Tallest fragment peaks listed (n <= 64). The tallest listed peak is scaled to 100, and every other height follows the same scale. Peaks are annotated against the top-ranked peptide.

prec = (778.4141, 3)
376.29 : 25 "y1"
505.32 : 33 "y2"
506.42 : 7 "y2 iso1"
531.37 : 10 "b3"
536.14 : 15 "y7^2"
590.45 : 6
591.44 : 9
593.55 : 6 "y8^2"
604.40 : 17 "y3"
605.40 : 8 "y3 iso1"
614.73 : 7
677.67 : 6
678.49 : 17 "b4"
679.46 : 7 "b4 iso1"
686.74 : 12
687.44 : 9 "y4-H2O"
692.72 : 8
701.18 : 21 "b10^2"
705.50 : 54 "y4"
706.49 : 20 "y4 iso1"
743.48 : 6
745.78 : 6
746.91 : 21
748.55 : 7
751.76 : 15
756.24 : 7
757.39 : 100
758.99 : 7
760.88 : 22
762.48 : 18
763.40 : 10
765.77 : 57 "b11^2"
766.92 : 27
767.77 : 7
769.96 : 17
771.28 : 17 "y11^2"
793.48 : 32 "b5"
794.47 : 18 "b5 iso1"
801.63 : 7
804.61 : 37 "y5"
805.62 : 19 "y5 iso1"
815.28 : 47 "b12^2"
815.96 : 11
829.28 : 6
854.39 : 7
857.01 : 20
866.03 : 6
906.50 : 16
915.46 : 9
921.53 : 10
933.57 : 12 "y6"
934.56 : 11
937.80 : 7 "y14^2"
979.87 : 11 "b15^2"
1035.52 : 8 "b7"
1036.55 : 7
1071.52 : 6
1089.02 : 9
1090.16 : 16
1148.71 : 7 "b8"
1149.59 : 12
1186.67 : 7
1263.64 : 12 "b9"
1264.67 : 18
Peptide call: [TMT6plex]-MVAFN[Deamidated]NQIDHEVTVEK[TMT6plex], probability 60%; alternatively [TMT6plex]-MVAFNNQ[Deamidated]IDHEVTVEK[TMT6plex], probability 30%; alternatively [TMT6plex]-MVAFNN[Deamidated]QIDHEVTVEK[TMT6plex], probability 10%
The peaks do not settle the modification site.

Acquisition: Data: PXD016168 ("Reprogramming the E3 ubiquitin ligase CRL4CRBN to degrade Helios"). The sample analysed here came from Homo sapiens. Sample details: run type: fraction series; strain: Jurkat; material: cells; health: T-cell acute lymphoblastic leukemia cell line; time: 4 hours; tmt channels: vehicle (DMSO) x3, ALV1 1 µM, ALV2 1 µM; fraction: 10. Proteins were digested with trypsin. Instrument: Orbitrap Fusion Lumos (fragmentation by CID). MS2 resolution: low (0.5 m/z tolerance).